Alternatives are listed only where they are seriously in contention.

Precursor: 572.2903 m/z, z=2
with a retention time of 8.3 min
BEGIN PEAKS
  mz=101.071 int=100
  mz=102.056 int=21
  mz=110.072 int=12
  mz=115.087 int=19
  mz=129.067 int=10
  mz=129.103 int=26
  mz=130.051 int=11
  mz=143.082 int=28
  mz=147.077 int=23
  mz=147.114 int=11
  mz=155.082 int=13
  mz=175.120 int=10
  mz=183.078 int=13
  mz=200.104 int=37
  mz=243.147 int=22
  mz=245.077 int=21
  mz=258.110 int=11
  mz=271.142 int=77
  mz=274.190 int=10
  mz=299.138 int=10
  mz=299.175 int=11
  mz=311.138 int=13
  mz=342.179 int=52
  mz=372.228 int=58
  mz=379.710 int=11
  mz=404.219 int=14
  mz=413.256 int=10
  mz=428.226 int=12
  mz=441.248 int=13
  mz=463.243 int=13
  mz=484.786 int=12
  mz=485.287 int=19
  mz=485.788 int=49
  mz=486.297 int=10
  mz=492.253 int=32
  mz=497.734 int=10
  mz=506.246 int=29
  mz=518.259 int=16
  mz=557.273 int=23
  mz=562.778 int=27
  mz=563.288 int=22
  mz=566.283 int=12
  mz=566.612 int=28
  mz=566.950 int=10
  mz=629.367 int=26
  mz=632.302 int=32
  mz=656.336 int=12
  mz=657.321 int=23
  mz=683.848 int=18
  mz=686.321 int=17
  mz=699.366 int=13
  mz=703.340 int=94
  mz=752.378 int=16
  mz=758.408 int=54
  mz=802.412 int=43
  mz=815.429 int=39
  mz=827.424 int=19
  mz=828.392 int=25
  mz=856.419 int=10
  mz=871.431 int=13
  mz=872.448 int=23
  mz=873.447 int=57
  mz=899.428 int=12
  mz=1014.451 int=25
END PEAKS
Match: EAQGESGLPGAK
Posterior probability: 90%
Theoretical neutral mass: 1142.5568 Da
Error: +8.1 ppm
Share of listed intensity explained: 26%
Backbone bonds with an ion: 5 of 11
Taxon: Acididesulfobacillus acetoxydans
Observed mass: 1142.566 Da
Order not shown by the fragments: E1-Q3, S6-L8, P9-A11
Annotation:
101.071: Q immonium
102.056: a(1)
129.103: y(1)-H2O
147.114: y(1)
183.078: b(2)-H2O
311.138: b(3)-H2O
372.228: y(4)
379.710: y(8)^2+
463.243: y(10)-H2O^2+
563.288: precursor-H2O^2+
629.367: y(7)
758.408: y(8)
815.429: y(9)

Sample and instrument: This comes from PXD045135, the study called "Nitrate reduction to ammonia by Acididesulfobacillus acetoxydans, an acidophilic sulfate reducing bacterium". The specimen is from Acididesulfobacillus acetoxydans. Sample conditions: strain: DSM 29876; material: cells; medium: anoxic basal medium with glycerol and yeast extract; time: mid-exponential phase; treatment: sulfate as electron acceptor (20 mM sulfate). Cleavage enzyme: trypsin. Instrument: Orbitrap Exploris 480; fragmentation: HCD.